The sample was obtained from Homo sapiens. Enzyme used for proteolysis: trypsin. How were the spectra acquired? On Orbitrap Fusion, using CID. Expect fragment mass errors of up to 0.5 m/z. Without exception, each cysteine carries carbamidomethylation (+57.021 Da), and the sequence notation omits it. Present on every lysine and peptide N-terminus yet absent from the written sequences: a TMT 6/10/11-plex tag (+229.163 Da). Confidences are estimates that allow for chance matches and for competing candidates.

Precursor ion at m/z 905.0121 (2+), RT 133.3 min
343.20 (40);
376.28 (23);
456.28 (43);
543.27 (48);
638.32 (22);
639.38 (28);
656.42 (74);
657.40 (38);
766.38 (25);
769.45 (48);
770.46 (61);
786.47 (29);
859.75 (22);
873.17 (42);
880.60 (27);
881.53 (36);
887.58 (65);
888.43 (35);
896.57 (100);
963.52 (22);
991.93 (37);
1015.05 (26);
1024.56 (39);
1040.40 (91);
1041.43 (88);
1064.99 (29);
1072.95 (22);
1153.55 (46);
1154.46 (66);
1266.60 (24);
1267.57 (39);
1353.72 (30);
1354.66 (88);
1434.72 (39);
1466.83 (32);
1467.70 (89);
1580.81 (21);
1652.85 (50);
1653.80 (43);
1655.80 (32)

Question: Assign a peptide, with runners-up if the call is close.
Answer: ILSLICNSSSEK
Assignment confidence: 99%

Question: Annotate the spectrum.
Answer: b1+ at 343.20, y1+ at 376.28, b2+ at 456.28, b3+ at 543.27, b4-H2O+ at 638.32, b4-NH3+ at 639.38, b4+ at 656.42, b4+ M+1 at 657.40, y5+ at 766.38, b5+ at 769.45, y6+ at 880.60, y7+ at 1040.40, y8+ at 1153.55, y9+ at 1266.60, y10+ at 1353.72, y11+ at 1466.83

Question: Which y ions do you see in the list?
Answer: y1, y5, y6, y7, y8, y9, y10 and y11.

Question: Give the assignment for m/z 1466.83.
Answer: That's y11+ at m/z 1466.83, in other words the last 11 residues (LSLICNSSSEK), charge 1+.

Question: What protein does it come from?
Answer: Phospholipase A-2-activating protein (PLAA, Q9Y263), residues 579 to 590.